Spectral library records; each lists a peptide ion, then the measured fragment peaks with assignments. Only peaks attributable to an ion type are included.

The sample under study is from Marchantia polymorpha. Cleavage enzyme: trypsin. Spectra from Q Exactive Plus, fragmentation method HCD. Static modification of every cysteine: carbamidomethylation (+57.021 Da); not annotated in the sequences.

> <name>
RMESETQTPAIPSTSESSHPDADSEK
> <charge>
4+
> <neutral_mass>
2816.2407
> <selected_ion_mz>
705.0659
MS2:
101.071 <7%> Q immonium
110.072 <9%> H immonium
129.102 <10%> y1-H2O
130.086 <4%> y1-NH3
141.102 <8%> internal-PA-CO
147.112 <5%> y1
169.096 <27%> internal-PA
185.093 <5%> internal-PS
282.182 <12%> internal-PAI
358.657 <8%> b6-H2O(2+)
363.189 <6%> y3
482.216 <8%> b8(2+)
525.226 <12%> y15(3+)
549.252 <7%> y5
566.257 <6%> b10(2+)
618.951 <8%> y18(3+)
633.268 <16%> b5
644.775 <6%> y12(2+)
716.296 <11%> b6-H2O
734.308 <11%> b6
738.806 <7%> y14(2+)
761.328 <18%> y7
778.324 <8%> y15-H2O(2+)
787.333 <100%> y15(2+)
843.866 <11%> y16(2+)
862.364 <20%> b7
879.408 <6%> y17(2+)
880.389 <5%> y8-H2O
919.401 <7%> y18-NH3(2+)
927.918 <22%> y18(2+)
935.421 <10%> a8
963.415 <25%> b8
1131.491 <7%> b10
1573.632 <13%> y15
Certainty: 99%

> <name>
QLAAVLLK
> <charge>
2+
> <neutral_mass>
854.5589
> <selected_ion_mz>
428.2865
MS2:
101.071 <9%> a1
115.087 <10%> internal-AA-CO
129.102 <38%> y1-H2O
130.086 <32%> y1-NH3
143.081 <10%> internal-AA
143.118 <5%> internal-AV-CO
147.112 <62%> y1
157.133 <4%> internal-LA-CO
171.112 <5%> internal-AV
185.128 <4%> internal-LA
199.180 <6%> internal-LL-CO
213.159 <7%> internal-VL
214.154 <34%> a2
224.138 <13%> b2-H2O
225.123 <12%> b2-NH3
227.176 <3%> internal-LL
242.149 <27%> b2
242.186 <9%> y2-H2O
260.196 <48%> y2
284.196 <11%> internal-AVL
295.174 <4%> b3-H2O
296.160 <31%> b3-NH3
307.713 <3%> y6(2+)
313.185 <2%> b3
355.233 <22%> internal-LAAV
366.213 <19%> b4-H2O
367.196 <22%> b4-NH3
373.280 <36%> y3
397.281 <5%> internal-AVLL
419.280 <100%> parent-H2O(2+)
465.281 <47%> b5-H2O
466.268 <11%> b5-NH3
472.348 <42%> y4
543.385 <42%> y5
578.365 <39%> b6-H2O
614.422 <88%> y6
691.446 <8%> b7-H2O
727.502 <7%> y7
Certainty: 99%

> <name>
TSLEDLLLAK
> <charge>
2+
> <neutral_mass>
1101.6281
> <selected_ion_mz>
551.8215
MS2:
102.055 <5%> E immonium
129.102 <14%> y1-H2O
130.086 <10%> y1-NH3
147.112 <18%> y1
161.092 <80%> a2
171.076 <15%> b2-H2O
189.086 <66%> b2
200.139 <3%> y2-H2O
201.123 <26%> y2-NH3
215.138 <17%> internal-LE-CO
218.149 <28%> y2
227.175 <5%> internal-LL
229.117 <7%> internal-DL
243.133 <18%> internal-LE
284.159 <28%> b3-H2O
302.170 <5%> b3
330.164 <3%> internal-SLE
331.233 <36%> y3
340.149 <3%> internal-LED-H2O
340.261 <3%> internal-LLL
342.202 <11%> internal-DLL
358.160 <17%> internal-LED
431.211 <3%> b4
444.318 <17%> y4
455.286 <6%> internal-DLLL
457.783 <9%> y8(2+)
471.243 <19%> internal-LEDL
501.293 <3%> y9(2+)
528.231 <3%> b5-H2O
542.814 <3%> parent-H2O(2+)
557.401 <18%> y5
641.308 <3%> b6-H2O
672.428 <56%> y6
783.460 <12%> y7-H2O
784.447 <3%> y7-NH3
801.469 <100%> y7
914.554 <74%> y8
1001.587 <26%> y9
Certainty: 99%

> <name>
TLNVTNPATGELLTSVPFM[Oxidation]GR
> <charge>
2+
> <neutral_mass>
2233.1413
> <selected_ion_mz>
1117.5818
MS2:
120.081 <4%> F immonium
169.097 <3%> internal-PA
175.118 <5%> y1
186.123 <6%> internal-NV-CO
187.144 <9%> a2
214.117 <12%> internal-NV
215.138 <9%> b2
216.097 <4%> internal-TN
228.133 <4%> internal-LN
232.139 <9%> y2
297.156 <9%> internal-NVT-H2O
311.172 <3%> b3-H2O
315.165 <6%> internal-NVT
329.181 <35%> b3
384.185 <4%> internal-TNPA
400.256 <7%> a4
410.238 <5%> b4-H2O
412.220 <7%> internal-VTNP
428.251 <17%> b4
511.284 <10%> b5-H2O
526.253 <5%> y4
529.294 <11%> b5
559.297 <22%> y5-CH4SO
623.295 <100%> y5
625.328 <11%> b6-H2O
626.315 <10%> b6-NH3
643.340 <7%> b6
658.363 <4%> y6-CH4SO
722.360 <10%> y6
745.397 <6%> y7-CH4SO
794.410 <5%> b8-NH3
796.402 <13%> y15(2+)
809.389 <13%> y7
811.425 <5%> b8
910.445 <25%> y8
951.493 <5%> b10-H2O
959.526 <5%> y9-CH4SO
1023.519 <15%> y9
1136.610 <8%> y10
1258.677 <6%> y12-CH4SO
1322.674 <23%> y12
1423.700 <12%> y13
1527.805 <19%> y15-CH4SO
1591.816 <58%> y15
1806.877 <14%> y17
Certainty: 99%

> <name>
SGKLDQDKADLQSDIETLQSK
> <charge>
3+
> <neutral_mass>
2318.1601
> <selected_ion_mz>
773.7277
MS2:
101.071 <10%> Q immonium
129.102 <100%> y1-H2O
130.086 <4%> y1-NH3
147.112 <8%> y1
186.123 <11%> internal-GK
197.129 <5%> internal-TL-H2O
201.123 <6%> internal-LD-CO
215.139 <6%> internal-TL
229.117 <5%> internal-LD
234.145 <17%> y2
242.149 <5%> internal-LQ
273.155 <8%> b3
345.179 <5%> y3-NH3
362.202 <10%> y3
368.228 <6%> b4-H2O
386.239 <16%> b4
463.232 <7%> b9-H2O(2+)
475.285 <7%> y4
501.268 <13%> b5
529.761 <19%> b10(2+)
576.338 <12%> y5
586.300 <9%> b11(2+)
641.813 <6%> b12-NH3(2+)
650.329 <9%> b12(2+)
705.380 <16%> y6
725.706 <7%> y19(3+)
744.350 <9%> b7
751.362 <19%> b14(2+)
767.715 <8%> parent-H2O(3+)
768.037 <34%> parent-NH3(3+)
788.408 <4%> y14(2+)
807.894 <5%> b15(2+)
818.454 <9%> y7
845.924 <6%> y15(2+)
872.425 <8%> b16(2+)
901.442 <7%> y16-NH3(2+)
909.951 <5%> y16(2+)
913.927 <4%> b17-H2O(2+)
914.435 <7%> b17-NH3(2+)
933.487 <15%> y8
967.471 <16%> y17(2+)
1020.526 <38%> y9
1024.011 <13%> y18(2+)
1058.493 <7%> b10
1107.550 <4%> y20-H2O(2+)
1131.554 <6%> y10-NH3
1148.568 <10%> y10
1171.593 <6%> b11
1261.663 <5%> y11
Certainty: 99%